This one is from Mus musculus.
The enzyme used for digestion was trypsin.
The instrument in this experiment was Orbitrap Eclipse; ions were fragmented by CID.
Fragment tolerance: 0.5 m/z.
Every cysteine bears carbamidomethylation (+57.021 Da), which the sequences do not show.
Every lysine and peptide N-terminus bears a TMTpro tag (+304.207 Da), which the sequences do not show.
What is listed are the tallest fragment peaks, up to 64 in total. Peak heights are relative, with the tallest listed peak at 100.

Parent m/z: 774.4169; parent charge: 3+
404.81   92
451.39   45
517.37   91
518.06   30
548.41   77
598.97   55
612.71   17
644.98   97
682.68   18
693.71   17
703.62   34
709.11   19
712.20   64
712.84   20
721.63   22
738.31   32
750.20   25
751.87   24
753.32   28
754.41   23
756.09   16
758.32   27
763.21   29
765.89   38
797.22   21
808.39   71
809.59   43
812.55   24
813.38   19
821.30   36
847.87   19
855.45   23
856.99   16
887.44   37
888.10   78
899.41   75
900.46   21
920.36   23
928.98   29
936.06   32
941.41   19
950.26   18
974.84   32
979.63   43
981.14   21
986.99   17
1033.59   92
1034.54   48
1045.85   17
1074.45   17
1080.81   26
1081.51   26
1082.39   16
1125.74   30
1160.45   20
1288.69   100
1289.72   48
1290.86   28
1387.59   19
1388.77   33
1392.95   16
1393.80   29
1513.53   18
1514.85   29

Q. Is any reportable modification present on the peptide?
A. No.

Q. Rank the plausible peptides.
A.
1) SGYLSSPEYPQPYPK (high, 99%)

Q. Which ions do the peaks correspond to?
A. 404.81 -> y4²⁺; 451.39 -> y1; 517.37 -> y6²⁺; 548.41 -> y2; 598.97 -> y7²⁺; 644.98 -> b9²⁺; 693.71 -> b10²⁺; 712.20 -> y9²⁺; 808.39 -> y4; 809.59 -> y4 iso1; 812.55 -> b5; 855.45 -> y12²⁺; 887.44 -> b13²⁺; 899.41 -> b6; 900.46 -> b6 iso1; 936.06 -> b14²⁺; 1033.59 -> y6; 1034.54 -> y6 iso1; 1125.74 -> b8; 1288.69 -> b9; 1289.72 -> b9 iso1

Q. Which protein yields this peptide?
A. Mannan-binding lectin serine protease 2 (Masp2, Q91WP0), residues 193 to 207.

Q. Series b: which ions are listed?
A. b5, b6, b8, b9, b10, b13 and b14.

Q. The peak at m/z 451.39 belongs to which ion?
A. For m/z 451.39, the assignment is y1: the last residue (K), charge 1+.

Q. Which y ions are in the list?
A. y1, y2, y4, y6, y7, y9 and y12.